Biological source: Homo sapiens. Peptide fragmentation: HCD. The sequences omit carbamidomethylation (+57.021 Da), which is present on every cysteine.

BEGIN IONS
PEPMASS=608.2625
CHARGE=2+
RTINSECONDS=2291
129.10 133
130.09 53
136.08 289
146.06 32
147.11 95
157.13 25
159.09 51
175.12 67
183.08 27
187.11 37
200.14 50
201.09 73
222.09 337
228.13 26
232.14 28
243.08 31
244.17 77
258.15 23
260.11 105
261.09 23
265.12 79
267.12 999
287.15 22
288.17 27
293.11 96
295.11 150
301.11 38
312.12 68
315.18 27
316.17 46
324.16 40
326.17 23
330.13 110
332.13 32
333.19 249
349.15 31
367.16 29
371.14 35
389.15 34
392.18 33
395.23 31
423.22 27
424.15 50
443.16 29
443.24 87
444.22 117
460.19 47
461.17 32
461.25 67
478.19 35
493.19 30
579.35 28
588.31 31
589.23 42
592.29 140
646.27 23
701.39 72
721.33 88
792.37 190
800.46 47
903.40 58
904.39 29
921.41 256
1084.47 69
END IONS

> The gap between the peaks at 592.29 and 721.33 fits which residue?
Gap of 129.04 observed, consistent with residue mass 129.04 for glutamate (E).

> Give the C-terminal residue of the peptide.
Lysine, K.

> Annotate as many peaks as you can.
129.10 = y1-H2O, 130.09 = y1-NH3, 136.08 = Imm-Y, 147.11 = y1, 159.09 = Imm-W, 183.08 = internal EA-H2O, 201.09 = internal EA, 243.08 = internal EM-H2O, 260.11 = internal MQ, 261.09 = internal EM, 265.12 = internal YE-CO, 267.12 = a2, 293.11 = internal YE, 295.11 = b2, 312.12 = internal EAE-H2O, 315.18 = y2-H2O, 316.17 = y2-NH3, 330.13 = internal EAE, 332.13 = internal AEM, 333.19 = y2, 371.14 = internal EMQ-H2O, 389.15 = internal EMQ, 424.15 = b3, 443.24 = y3-H2O, 444.22 = y3-NH3, 460.19 = internal AEMQ, 461.17 = internal EAEM, 461.25 = y3, 493.19 = internal YEAE, 592.29 = y4, 721.33 = y5, 792.37 = y6, 903.40 = y7-H2O, 904.39 = y7-NH3, 921.41 = y7, 1084.47 = y8

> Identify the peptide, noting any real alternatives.
* MYEAEMQWK, probability 0.99

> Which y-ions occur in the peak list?
y1, y2, y3, y4, y5, y6, y7 and y8.

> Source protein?
NADH dehydrogenase [ubiquinone] 1 beta subcomplex subunit 10 (NDUFB10, O96000), residues 79 to 87.

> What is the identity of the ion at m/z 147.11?
m/z 147.11: y1, the last residue (K), charge 1+.

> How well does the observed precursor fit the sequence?
Expected m/z 608.2623; deviation +0.4 ppm.